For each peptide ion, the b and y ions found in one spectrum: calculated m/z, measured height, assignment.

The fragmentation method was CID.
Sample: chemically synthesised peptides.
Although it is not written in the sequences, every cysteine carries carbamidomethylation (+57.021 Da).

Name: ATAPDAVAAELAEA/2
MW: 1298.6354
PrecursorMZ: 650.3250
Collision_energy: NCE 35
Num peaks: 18
219.098 6 y2
244.129 3 b3
290.135 6 y3
403.219 17 y4
456.209 3 b5
527.246 9 b6
532.261 27 y5
603.298 92 y6
626.314 12 b7
697.352 100 b8
768.389 19 b9
773.404 5 y8
844.441 41 y9
897.431 28 b10
1010.515 16 b11
1056.521 11 y11
1081.552 30 b12
1210.595 2 b13

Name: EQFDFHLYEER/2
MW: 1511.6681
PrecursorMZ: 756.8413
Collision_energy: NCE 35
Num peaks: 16
304.162 60 y2
433.204 30 y3
497.243 50 y7++
554.757 10 y8++
596.267 100 y4
628.291 40 y9++
692.320 30 y10++
709.352 80 y5
804.331 20 b6
846.410 90 y6
917.415 30 b7
993.479 70 y7
1080.479 20 b8
1108.506 40 y8
1209.521 30 b9
1255.574 40 y9

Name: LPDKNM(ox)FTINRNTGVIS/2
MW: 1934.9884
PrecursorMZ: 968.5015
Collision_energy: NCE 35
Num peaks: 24
454.266 3 b4
568.309 3 b5
673.848 1 b11++
715.344 3 b6
730.869 3 b12++
746.416 5 y7
781.393 6 b13++
805.920 19 y14++
809.904 6 b14++
859.438 62 b15++
860.458 14 y8
862.413 5 b7
863.433 15 y15++
911.959 13 y16++
915.980 100 b16++
973.543 2 y9
1074.590 8 y10
1076.544 4 b9
1190.587 3 b10
1221.659 6 y11
1346.688 2 b11
1368.694 4 y12
1460.731 2 b12
1482.737 7 y13

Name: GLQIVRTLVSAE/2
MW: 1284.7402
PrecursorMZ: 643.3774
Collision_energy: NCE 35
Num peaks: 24
219.098 7 y2
299.171 2 b3
306.130 22 y3
384.740 3 b7++
405.198 13 y4
412.255 5 b4
441.282 5 b8++
490.816 9 b9++
494.295 3 y9++
511.324 24 b5
518.282 5 y5
534.332 16 b10++
558.325 5 y10++
569.851 42 b11++
614.867 4 y11++
619.330 10 y6
667.425 7 b6
768.473 8 b7
775.431 19 y7
874.499 12 y8
881.557 40 b8
980.625 100 b9
1067.657 17 b10
1138.694 7 b11

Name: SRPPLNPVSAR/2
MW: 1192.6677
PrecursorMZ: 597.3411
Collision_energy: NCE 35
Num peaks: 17
175.119 1 y1
244.140 19 b2
333.188 1 y3
381.716 2 b7++
427.248 2 y8++
474.767 1 b9++
475.775 44 y9++
529.309 6 y5
551.330 2 b5
643.352 3 y6
665.373 9 b6
756.436 2 y7
853.489 5 y8
861.494 6 b8
948.526 3 b9
950.542 100 y9
1019.563 7 b10

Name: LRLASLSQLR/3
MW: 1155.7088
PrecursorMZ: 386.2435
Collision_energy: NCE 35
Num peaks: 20
175.119 10 y1
208.634 5 y3++
227.660 5 b4++
252.150 49 y4++
270.192 2 b2
271.176 7 b5++
288.203 29 y2
308.692 41 y5++
327.719 71 b6++
352.208 7 y6++
371.235 37 b7++
416.262 41 y3
435.264 10 b8++
454.314 7 b4
491.806 7 b9++
503.294 100 y4
522.320 10 y9++
541.346 22 b5
616.378 5 y5
654.430 27 b6

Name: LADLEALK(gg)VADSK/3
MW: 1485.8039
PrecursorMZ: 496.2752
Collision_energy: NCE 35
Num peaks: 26
185.128 8 b2
234.145 16 y2
260.142 1 y5++
300.155 4 b3
349.172 7 y3
381.211 6 y6++
413.239 3 b4
420.209 9 y4
437.753 6 y7++
473.272 8 y8++
484.774 9 b8++
519.277 17 y5
534.308 2 b9++
537.793 5 y9++
542.282 5 b5
594.335 10 y10++
613.319 8 b6
627.340 14 b11++
651.849 100 y11++
670.856 1 b12++
687.367 29 y12++
726.403 9 b7
761.415 5 y6
874.499 1 y7
945.536 2 y8
968.541 2 b8

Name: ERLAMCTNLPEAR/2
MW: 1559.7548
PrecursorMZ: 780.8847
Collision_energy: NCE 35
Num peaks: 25
246.156 22 y2
286.151 3 b2
381.175 2 b6++
399.235 2 b3
400.717 2 y7++
470.272 2 b4
472.251 17 y4
545.263 2 b9++
585.336 7 y5
601.313 4 b5
658.310 2 b11++
699.378 6 y6
716.363 100 y12++
761.343 3 b6
800.426 7 y7
862.391 2 b7
960.457 16 y8
976.434 9 b8
1089.518 25 b9
1091.497 12 y9
1162.534 12 y10
1186.571 5 b10
1275.618 13 y11
1315.613 50 b11
1386.650 8 b12

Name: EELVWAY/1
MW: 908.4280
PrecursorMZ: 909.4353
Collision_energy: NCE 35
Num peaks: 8
372.177 7 b3
439.198 16 y3
471.245 11 b4
538.266 4 y4
651.350 5 y5
657.324 41 b5
728.361 100 b6
780.393 2 y6

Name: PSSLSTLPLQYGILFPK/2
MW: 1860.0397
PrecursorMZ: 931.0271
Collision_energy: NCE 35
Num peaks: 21
385.208 2 b4
391.234 4 y3
472.240 2 b5
504.318 2 y4
573.288 1 b6
674.424 3 y6
686.372 10 b7
795.469 3 y14++
837.487 5 y7
838.985 1 y15++
965.545 2 y8
1024.567 1 b10
1078.630 2 y9
1175.682 100 y10
1187.631 1 b11
1288.766 11 y11
1357.736 2 b13
1389.814 9 y12
1470.820 3 b14
1476.846 7 y13
1617.889 6 b15

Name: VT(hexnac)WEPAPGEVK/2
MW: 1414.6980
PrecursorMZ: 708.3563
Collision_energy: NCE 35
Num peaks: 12
246.181 6 y2
404.203 8 b2
506.759 68 y9++
529.298 35 y5
590.282 2 b3
600.335 3 y6
697.388 100 y7
719.325 2 b4
826.430 22 y8
887.415 7 b6
1012.510 41 y9
1269.600 1 b10